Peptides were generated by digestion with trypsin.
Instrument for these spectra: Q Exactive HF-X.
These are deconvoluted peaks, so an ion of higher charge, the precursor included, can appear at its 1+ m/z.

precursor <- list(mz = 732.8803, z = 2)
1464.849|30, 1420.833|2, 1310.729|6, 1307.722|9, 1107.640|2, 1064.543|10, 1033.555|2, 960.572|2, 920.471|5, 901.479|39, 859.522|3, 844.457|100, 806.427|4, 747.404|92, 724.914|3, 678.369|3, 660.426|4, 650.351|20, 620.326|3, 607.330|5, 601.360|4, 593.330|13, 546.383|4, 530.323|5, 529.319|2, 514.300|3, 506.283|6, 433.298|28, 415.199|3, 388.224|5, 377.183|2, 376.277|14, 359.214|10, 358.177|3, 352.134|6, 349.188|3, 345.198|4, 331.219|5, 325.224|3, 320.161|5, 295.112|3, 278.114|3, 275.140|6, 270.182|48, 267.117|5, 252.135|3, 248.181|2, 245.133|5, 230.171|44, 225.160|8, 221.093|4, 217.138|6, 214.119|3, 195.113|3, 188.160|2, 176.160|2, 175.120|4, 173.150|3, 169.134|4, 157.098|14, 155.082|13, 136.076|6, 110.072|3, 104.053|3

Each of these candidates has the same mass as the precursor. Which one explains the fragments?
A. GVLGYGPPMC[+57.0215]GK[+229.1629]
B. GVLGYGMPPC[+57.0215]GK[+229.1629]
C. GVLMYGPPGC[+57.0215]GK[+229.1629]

It's C: GVLMYGPPGC[+57.0215]GK[+229.1629].

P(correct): 99%
Ion assignments: 104.053 (immonium M), 136.076 (immonium Y), 155.082 (internal-GP), 157.098 (b2), 195.113 (internal-PP), 217.138 (internal-LM-CO), 221.093 (internal-YG), 230.171 (intact tag), 245.133 (internal-LM), 252.135 (internal-GPP), 267.117 (internal-MY-CO), 270.182 (b3), 295.112 (internal-MY), 352.134 (internal-MYG), 376.277 (y1), 415.199 (internal-YGPP), 433.298 (y2), 593.330 (y3), 650.351 (y4), 747.404 (y5), 844.457 (y6), 901.479 (y7), 1064.543 (y8)